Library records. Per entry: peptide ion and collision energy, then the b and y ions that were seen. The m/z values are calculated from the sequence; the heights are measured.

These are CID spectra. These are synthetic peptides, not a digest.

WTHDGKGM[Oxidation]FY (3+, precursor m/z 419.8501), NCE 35
182.081[36] y1;
213.100[1] b3++;
270.614[2] b4++;
288.134[1] b2;
299.124[1] b5++;
329.150[8] y2;
331.154[1] y5++;
359.665[7] y6++;
363.172[2] b6++;
391.683[1] b7++;
425.193[3] b3;
465.200[6] b8++;
476.185[1] y3;
485.708[3] y8++;
533.206[1] y4;
536.232[25] y9++;
538.735[100] b9++;
540.220[12] b4;
597.242[1] b5;
661.301[1] y5;
718.323[1] y6;
725.337[1] b6;
782.358[1] b7;
833.350[1] y7;
929.393[1] b8

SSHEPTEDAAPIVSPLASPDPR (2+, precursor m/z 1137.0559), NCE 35
387.199[1] y3;
441.173[18] b4;
484.251[2] y4;
538.226[1] b5;
571.283[5] y5;
576.325[1] y11++;
618.281[1] b12++;
624.851[1] y12++;
639.273[1] b6;
642.321[3] y6;
660.370[1] y13++;
695.888[1] y14++;
711.331[1] b14++;
753.402[1] y15++;
755.405[1] y7;
768.316[6] b7;
816.399[1] b16++;
852.457[22] y8;
868.447[1] y17++;
883.343[19] b8;
895.434[1] b18++;
916.973[5] y18++;
939.489[41] y9;
954.380[21] b9;
981.494[3] y19++;
1025.417[86] b10;
1038.558[14] y10;
1093.540[2] y21++;
1122.470[1] b11;
1151.642[2] y11;
1235.554[12] b12;
1248.695[100] y12;
1319.732[21] y13;
1334.622[33] b13;
1390.769[25] y14;
1421.654[14] b14;
1505.796[15] y15;
1518.707[1] b15;
1631.791[4] b16;
1634.838[3] y16;
1702.828[11] b17;
1735.886[1] y17;
1789.860[8] b18;
1832.939[50] y18;
1886.913[1] b19;
1961.981[3] y19

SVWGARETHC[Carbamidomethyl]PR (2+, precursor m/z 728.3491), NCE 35
272.172[31] y2;
329.177[1] b6++;
373.187[5] b3;
400.179[3] y6++;
430.208[9] b4;
432.202[31] y3;
444.222[1] b8++;
478.230[8] y7++;
501.246[6] b5;
512.752[7] b9++;
513.749[8] y8++;
542.259[12] y9++;
569.261[38] y4;
592.767[19] b10++;
635.299[25] y10++;
641.293[8] b11++;
657.347[28] b6;
670.309[100] y5;
684.833[11] y11++;
786.389[49] b7;
799.352[54] y6;
887.437[16] b8;
955.453[1] y7;
1024.496[63] b9;
1026.490[2] y8;
1083.511[3] y9;
1184.527[45] b10;
1269.591[1] y10;
1281.579[8] b11;
1368.659[1] y11

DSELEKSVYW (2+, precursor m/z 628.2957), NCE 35
203.066[2] b2;
205.097[34] y1;
332.109[10] b3;
368.160[67] y2;
406.203[1] y6++;
445.193[13] b4;
462.745[1] y7++;
467.229[3] y3;
526.251[8] b9++;
527.266[5] y8++;
554.261[7] y4;
570.782[2] y9++;
574.235[18] b5;
682.356[23] y5;
702.330[4] b6;
789.362[5] b7;
811.398[32] y6;
888.431[63] b8;
924.483[18] y7;
1051.494[100] b9;
1053.525[5] y8

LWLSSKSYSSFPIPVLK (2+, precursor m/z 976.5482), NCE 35
300.171[9] b2;
359.265[3] y3;
413.255[6] b3;
450.781[1] y8++;
456.318[89] y4;
483.258[1] b8++;
494.297[2] y9++;
500.287[6] b4;
569.402[11] y5;
570.290[6] b10++;
587.319[6] b5;
619.345[3] y11++;
643.824[3] b11++;
666.455[54] y6;
683.392[5] y12++;
692.351[7] b12++;
715.414[13] b6;
726.909[11] y13++;
748.893[3] b13++;
770.424[22] y14++;
797.419[5] b14++;
802.446[18] b7;
813.523[27] y7;
826.967[57] y15++;
846.953[12] b15++;
900.555[28] y8;
903.495[12] b16++;
920.006[19] y16++;
965.509[19] b8;
987.587[31] y9;
1052.541[9] b9;
1139.573[9] b10;
1150.651[32] y10;
1237.683[100] y11;
1286.642[30] b11;
1365.778[28] y12;
1383.694[4] b12;
1452.810[23] y13;
1496.778[61] b13;
1539.842[25] y14;
1593.831[1] b14;
1652.926[10] y15;
1692.900[15] b15;
1805.984[8] b16

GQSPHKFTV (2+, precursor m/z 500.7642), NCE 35
186.087[26] b2;
219.134[19] y2;
254.119[1] b5++;
273.119[20] b3;
316.182[19] y5++;
318.167[1] b6++;
364.708[15] y6++;
366.202[8] y3;
370.172[3] b4;
391.701[10] b7++;
408.224[51] y7++;
442.225[100] b8++;
472.253[7] y8++;
494.297[15] y4;
507.231[5] b5;
631.356[12] y5;
635.326[16] b6;
728.409[72] y6;
782.394[25] b7;
815.441[36] y7;
883.442[3] b8

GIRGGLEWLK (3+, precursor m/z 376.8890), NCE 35
147.113[17] y1;
164.111[1] b3++;
171.113[6] b2;
192.621[1] b4++;
221.132[3] b5++;
223.642[6] y3++;
260.197[9] y2;
277.674[23] b6++;
288.163[12] y4++;
327.214[7] b3;
342.195[24] b7++;
344.705[11] y5++;
384.235[3] b4;
401.727[2] y7++;
435.235[7] b8++;
441.257[22] b5;
446.276[73] y3;
479.777[100] y8++;
491.777[10] b9++;
536.319[2] y9++;
554.341[30] b6;
575.319[66] y4;
683.383[8] b7;
688.403[2] y5;
745.424[1] y6;
802.446[1] y7;
869.463[3] b8;
958.547[1] y8;
982.547[1] b9

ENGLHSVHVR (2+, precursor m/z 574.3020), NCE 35
175.119[8] y1;
244.093[1] b2;
274.187[12] y2;
276.132[1] b5++;
299.177[1] y5++;
301.114[6] b3;
319.648[1] b6++;
367.706[1] y6++;
414.198[3] b4;
424.248[6] y7++;
437.712[1] b8++;
487.246[1] b9++;
509.781[21] y9++;
510.315[41] y4;
551.257[17] b5;
597.347[100] y5;
638.289[6] b6;
734.406[85] y6;
737.358[8] b7;
847.490[4] y7;
874.417[6] b8;
904.511[7] y8;
973.485[13] b9;
1018.554[1] y9

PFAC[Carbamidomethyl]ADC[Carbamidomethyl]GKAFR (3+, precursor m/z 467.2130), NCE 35
175.119[1] y1;
197.116[1] y3++;
245.128[13] b2;
261.163[1] y4++;
289.674[1] y5++;
316.166[4] b3;
322.187[1] y2;
369.689[34] y6++;
393.224[6] y3;
427.203[2] y7++;
462.721[1] y8++;
476.196[2] b4;
521.319[1] y4;
539.726[1] b10++;
542.737[23] y9++;
547.233[1] b5;
578.255[100] y10++;
578.341[100] y5;
613.260[1] b11++;
651.790[63] y11++;
662.260[10] b6;
738.372[3] y6;
822.291[1] b7;
853.398[2] y7;
879.312[1] b8;
924.436[2] y8;
1007.407[1] b9;
1084.466[1] y9

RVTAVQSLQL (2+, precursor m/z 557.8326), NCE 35
256.177[1] b2;
260.160[20] y2;
264.169[1] b5++;
328.198[1] b6++;
357.224[2] b3;
371.714[6] b7++;
373.245[3] y3;
428.256[49] b8++;
428.262[49] b4;
460.277[12] y4;
492.285[100] b9++;
527.330[27] b5;
588.335[17] y5;
655.389[29] b6;
687.404[3] y6;
742.421[15] b7;
758.441[1] y7;
855.505[66] b8;
859.488[2] y8;
983.563[4] b9